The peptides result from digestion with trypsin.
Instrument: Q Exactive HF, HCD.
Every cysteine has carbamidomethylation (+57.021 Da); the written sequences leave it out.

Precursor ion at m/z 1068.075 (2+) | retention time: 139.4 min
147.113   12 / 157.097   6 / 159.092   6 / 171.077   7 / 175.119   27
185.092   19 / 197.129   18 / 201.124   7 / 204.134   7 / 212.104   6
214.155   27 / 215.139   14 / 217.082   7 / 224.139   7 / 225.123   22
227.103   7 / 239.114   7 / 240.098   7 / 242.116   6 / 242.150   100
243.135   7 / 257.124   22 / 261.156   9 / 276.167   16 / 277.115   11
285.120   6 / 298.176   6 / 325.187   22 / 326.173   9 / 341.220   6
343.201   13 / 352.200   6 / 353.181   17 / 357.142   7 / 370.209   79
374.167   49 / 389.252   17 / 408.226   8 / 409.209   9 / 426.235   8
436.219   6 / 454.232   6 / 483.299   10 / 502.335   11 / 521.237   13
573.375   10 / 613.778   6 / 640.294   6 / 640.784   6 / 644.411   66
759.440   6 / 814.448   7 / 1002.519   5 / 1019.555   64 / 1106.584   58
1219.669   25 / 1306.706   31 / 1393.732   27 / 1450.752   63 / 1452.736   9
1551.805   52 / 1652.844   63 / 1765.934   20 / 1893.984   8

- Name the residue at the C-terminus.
  R (arginine).

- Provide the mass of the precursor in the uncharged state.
  2134.135 Da, i.e. (m/z − 1.00728) × 2.

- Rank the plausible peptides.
  1. LQQLTTGSSLSPYDAALLTR - 0.99

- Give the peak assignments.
  y1	175.119
y2	276.167
y3	389.252
y4	502.335
y5	573.375
y6	644.411
y7	759.440
y9	1019.555
y10	1106.584
y11	1219.669
y12	1306.706
y13	1393.732
y14	1450.752
y15	1551.805
y16	1652.844
y17	1765.934
y18	1893.984
b2	242.150
b3	370.209
b4	483.299
y9-NH3	1002.519
b2-H2O	224.139
b2-NH3	225.123
b3-H2O	352.200
b3-NH3	353.181
a2	214.155
int(SP-CO)	157.097
int(SP)	185.092
int(LT-H2O)	197.129
int(SL)	201.124
int(LT)	215.139
int(QQ)	257.124
int(LSP)	298.176
int(QLT-H2O)	325.187
int(QLT)	343.201